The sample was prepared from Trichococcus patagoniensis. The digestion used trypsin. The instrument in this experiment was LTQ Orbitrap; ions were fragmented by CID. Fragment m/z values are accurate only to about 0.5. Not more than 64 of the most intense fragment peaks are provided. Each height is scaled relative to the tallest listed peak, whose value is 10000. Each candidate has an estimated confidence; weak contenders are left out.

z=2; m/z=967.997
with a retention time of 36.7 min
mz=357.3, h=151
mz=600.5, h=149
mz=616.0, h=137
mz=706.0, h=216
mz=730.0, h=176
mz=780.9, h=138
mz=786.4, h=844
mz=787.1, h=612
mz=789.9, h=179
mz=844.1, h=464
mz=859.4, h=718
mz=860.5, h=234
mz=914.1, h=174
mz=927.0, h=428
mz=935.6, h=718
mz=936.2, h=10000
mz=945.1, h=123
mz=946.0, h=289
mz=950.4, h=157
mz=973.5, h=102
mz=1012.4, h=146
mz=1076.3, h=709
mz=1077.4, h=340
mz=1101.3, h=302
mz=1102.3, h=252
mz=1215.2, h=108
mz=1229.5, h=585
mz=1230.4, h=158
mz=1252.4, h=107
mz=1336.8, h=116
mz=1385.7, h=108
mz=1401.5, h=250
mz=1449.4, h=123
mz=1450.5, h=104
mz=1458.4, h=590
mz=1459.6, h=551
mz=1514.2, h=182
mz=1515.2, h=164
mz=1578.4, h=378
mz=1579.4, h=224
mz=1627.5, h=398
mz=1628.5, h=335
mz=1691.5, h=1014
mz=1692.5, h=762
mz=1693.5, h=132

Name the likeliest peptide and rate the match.
TM(ox)DIGGDKELPYLELPK, almost certain, 99%

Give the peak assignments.
y7 859.4; y9 1101.3; y10 1229.5; y12 1401.5; y13 1458.4; y14²⁺ 786.4; y15²⁺ 844.1; b7 706.0; b10 1076.3; b14 1578.4; b15 1691.5; b9-NH3 946.0; y7 isotope 860.5; b10 isotope 1077.4; y9 isotope 1102.3; y10 isotope 1230.4; y13 isotope 1459.6; b14 isotope 1579.4; b15 isotope 1692.5